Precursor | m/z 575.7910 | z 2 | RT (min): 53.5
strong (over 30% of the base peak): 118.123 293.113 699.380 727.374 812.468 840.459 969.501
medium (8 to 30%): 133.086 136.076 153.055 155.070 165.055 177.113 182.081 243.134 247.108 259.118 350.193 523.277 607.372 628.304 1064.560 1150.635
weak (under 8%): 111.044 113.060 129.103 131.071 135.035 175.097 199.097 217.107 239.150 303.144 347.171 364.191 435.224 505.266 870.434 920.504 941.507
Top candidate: VERENVIEY (prob. 0.98)
Elemental formula: C50H79N13O18
Theoretical neutral mass: 1149.5666 Da
Species: Homo sapiens
Measured neutral mass: 1149.567 Da
Fragment annotation:
840.459  b7
727.374  b6
969.501  b8
293.113  y2-H2O
812.468  a7
699.380  a6
182.081  y1
523.277  y4
628.304  b5
136.076  imm Y
243.134  int(IE)
364.191  b6^2
941.507  a8
505.266  y4-H2O

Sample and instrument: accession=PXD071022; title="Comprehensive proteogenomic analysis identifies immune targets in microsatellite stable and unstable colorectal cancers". Biological source: Homo sapiens. Sample conditions: material: primary tumor tissue (rectum); clinical group: rectum adenocarcinoma; extract: HLA class I peptides (W6/32 immunoprecipitation). These are peptides measured without any protease digest. Run on Orbitrap Ascend.